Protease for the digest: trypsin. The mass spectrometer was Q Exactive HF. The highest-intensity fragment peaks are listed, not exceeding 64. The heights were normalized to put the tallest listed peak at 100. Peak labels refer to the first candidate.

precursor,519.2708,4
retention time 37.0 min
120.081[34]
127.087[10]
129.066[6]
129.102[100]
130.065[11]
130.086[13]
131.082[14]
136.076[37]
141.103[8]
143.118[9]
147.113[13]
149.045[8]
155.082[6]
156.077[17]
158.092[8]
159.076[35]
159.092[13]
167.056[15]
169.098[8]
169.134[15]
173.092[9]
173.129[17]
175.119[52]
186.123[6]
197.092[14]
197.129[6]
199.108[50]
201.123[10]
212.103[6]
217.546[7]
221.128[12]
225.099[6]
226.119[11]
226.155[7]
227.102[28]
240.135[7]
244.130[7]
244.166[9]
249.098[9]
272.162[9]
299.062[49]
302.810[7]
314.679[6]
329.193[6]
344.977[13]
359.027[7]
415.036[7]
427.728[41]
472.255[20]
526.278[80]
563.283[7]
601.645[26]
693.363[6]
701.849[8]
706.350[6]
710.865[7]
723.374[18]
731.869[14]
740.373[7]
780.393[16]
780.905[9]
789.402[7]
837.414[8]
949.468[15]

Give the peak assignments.
y1 +R (175.119); y4 +PAE (472.255); y5++ +R (314.679); y7++ +PE (427.728); y10++ +AAE (563.283); y14+++ (526.278); y16+++ +PE (601.645); b2 +TG (159.076); b3 +L (272.162); y1-NH3 (158.092); y7-NH3 (837.414); y13-NH3++ (731.869); y14-NH3++ (780.393); a2 (131.082); a3 (244.166); internal TRA (329.193)

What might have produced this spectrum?
- TGLPEPPTRAAEPERPAER 0.99

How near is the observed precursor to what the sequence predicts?
The theoretical value, m/z 519.2724, yields a relative error of -3.0 ppm.

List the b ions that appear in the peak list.
b2 and b3.

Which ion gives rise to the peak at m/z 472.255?
m/z 472.255 is assigned as y4, that is, the last 4 residues (PAER), charge 1+.